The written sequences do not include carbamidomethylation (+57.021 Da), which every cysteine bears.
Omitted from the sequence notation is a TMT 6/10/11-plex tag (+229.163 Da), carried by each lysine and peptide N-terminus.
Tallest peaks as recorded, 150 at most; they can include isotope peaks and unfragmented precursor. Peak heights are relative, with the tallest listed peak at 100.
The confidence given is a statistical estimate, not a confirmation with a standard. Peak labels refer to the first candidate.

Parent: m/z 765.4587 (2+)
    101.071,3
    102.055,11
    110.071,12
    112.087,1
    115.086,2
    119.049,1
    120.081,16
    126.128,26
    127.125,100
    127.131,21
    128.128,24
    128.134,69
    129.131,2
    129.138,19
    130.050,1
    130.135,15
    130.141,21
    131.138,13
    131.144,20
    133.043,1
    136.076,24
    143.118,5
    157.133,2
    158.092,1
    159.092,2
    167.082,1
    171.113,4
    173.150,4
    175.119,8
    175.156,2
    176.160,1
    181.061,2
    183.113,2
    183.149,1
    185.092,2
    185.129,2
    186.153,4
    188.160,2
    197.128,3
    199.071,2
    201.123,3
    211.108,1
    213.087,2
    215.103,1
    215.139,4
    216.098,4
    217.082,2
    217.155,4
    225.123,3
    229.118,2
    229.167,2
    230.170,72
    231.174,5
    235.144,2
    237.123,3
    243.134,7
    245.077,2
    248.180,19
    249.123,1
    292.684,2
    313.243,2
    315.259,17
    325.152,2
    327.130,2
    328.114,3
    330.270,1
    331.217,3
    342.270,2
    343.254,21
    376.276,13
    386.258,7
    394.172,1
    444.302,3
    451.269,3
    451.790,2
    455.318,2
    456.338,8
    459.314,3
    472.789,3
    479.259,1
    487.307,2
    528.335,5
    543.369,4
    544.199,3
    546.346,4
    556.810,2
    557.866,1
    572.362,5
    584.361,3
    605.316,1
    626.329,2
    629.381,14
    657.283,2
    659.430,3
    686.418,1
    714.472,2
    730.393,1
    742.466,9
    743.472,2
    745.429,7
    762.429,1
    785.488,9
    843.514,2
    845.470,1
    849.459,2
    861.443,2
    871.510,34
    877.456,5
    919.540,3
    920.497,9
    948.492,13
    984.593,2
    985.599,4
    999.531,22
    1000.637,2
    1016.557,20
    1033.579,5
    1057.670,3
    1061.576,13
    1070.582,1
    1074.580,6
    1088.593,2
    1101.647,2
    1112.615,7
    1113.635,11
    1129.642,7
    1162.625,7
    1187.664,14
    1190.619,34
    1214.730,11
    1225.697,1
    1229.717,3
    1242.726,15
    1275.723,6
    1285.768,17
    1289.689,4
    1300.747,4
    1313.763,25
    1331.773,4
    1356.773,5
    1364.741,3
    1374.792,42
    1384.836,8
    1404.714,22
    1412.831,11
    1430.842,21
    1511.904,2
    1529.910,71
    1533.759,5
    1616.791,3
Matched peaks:
  217.16 y(2)+
  629.38 y(6)+
  785.49 y(7)+
  1074.58 y(10)+
  1187.66 y(11)+
  343.25 b(1)+
  456.34 b(2)+
  543.37 b(3)+
  745.43 b(5)+
  451.27 b(6)++
  1016.56 b(7)+
  1129.64 b(8)+
  1242.73 b(9)+
  1313.76 b(10)+
  1412.83 b(11)+
  999.53 b(7)-NH3+
  1112.62 b(8)-NH3+
  556.81 b(8)-NH3++
  1225.70 b(9)-NH3+
  315.26 a(1)+
  1101.65 a(8)+
  1214.73 a(9)+
  1285.77 a(10)+
  1384.84 a(11)+
  1529.91 prec+
  112.09 Imm-R-NH3
  230.17 tag ion
  126.13 tag reporter
  127.13 tag reporter
  127.13 tag reporter
  128.13 tag reporter
  128.13 tag reporter
  129.13 tag reporter
  129.14 tag reporter
  130.14 tag reporter
  130.14 tag reporter
  131.14 tag reporter
  131.14 tag reporter
  231.17 tag ion isotope
Match: IISSDRDLLAVV
Chance of being right: 99%
Modified residues: only the fixed ones | Chemical formula: C65[13C]4H121N16[15N]O21 | Bond coverage: 10 of 11 | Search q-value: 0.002 | Protein match: X-ray repair cross-complementing protein 6 (XRCC6, P12956) | Precursor neutral mass: 1528.903 Da | Termini: one end was not made by the enzyme | Order not shown by the fragments: S4-D5

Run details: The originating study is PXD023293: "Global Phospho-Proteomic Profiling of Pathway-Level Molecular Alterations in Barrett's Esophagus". Sample origin: Homo sapiens. Experimental condition: material: esophageal biopsy; multiplexed: Barrett's esophagus, paired adjacent normal and non-Barrett's control biopsies. The proteins underwent trypsin digestion. The instrument used was Q Exactive HF-X. Peaks come from MaxQuant's processed lists, in which most multiply charged fragments are given as 1+.